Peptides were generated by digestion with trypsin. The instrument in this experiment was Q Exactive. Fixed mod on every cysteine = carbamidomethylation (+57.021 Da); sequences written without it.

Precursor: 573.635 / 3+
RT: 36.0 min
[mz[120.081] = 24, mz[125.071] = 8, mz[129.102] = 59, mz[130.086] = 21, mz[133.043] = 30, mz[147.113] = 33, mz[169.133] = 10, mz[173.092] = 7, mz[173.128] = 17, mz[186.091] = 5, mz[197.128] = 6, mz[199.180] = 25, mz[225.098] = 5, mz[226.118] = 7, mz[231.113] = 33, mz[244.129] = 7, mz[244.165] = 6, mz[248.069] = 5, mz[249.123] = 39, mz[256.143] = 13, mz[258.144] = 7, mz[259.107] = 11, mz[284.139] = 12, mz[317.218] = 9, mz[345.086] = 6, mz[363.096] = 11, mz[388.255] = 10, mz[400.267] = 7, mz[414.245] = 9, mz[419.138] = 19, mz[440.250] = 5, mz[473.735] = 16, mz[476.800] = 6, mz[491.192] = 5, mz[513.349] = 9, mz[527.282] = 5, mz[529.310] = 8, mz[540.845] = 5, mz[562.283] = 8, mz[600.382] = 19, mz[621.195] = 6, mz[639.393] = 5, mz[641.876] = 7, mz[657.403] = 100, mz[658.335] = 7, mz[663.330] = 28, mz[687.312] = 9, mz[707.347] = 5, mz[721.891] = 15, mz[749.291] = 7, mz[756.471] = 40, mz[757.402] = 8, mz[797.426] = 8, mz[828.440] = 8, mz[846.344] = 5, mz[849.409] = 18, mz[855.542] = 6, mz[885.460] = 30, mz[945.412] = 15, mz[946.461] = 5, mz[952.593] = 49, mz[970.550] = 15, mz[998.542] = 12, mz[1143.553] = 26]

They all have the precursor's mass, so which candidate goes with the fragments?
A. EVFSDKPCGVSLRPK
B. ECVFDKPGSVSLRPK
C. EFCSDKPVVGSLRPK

Answer: C
Matches (b and y ions) = 6 for A, 5 for B and 13 for C.

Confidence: 99%
Ions assigned: 120.081 is immonium F; 129.102 is y1-18; 130.086 is y1-17; 133.043 is immonium C(cam); 147.113 is y1; 169.133 is int. PV-28; 197.128 is int. PV; 244.129 is int. DK; 244.165 is y2; 248.069 is int. CS; 249.123 is a2; 258.144 is int. GSL; 259.107 is b2-18; 345.086 is int. CSD-18; 363.096 is int. CSD; 400.267 is y3; 414.245 is int. GSLR; 419.138 is b3-18; 440.250 is int. DKPV; 476.800 is y9(2+); 491.192 is int. CSDK; 513.349 is y4; 540.845 is y10(2+); 600.382 is y5; 621.195 is b5-18; 639.393 is y6-18; 641.876 is y12(2+); 657.403 is y6; 721.891 is y13(2+); 749.291 is b6-18; 756.471 is y7; 846.344 is b7-18; 855.542 is y8; 945.412 is b8-18; 952.593 is y9
Another precursor seems to contribute: MREQLVAGLK, charge 2, m/z 572.83; its peaks: 317.218 is y3; 388.255 is y4; 658.335 is b5; 757.402 is b6; 828.440 is b7; 885.460 is b8; 998.542 is b9